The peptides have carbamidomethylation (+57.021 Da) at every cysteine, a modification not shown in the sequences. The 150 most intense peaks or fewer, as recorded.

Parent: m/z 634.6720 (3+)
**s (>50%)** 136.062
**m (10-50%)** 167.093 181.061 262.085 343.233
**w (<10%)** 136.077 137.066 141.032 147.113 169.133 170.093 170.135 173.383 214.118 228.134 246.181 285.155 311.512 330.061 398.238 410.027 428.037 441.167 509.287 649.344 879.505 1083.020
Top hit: NM(+15.99)INVALNHGTLQHPVK (0.90)
Mods: oxidation on M2; Chemical formula: C82H136N26O24S; Explained intensity: 31%; Neutral mass: 1900.994 Da; Order not fixed by the main ion series: N1-M2, I3-H9, G10-H14
Matched peaks:
y1 147.113
y2 246.181
b2 262.085
internal NVA 285.155
y3 343.233
internal INVA 398.238
y8 879.505

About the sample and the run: Digestion: trypsin.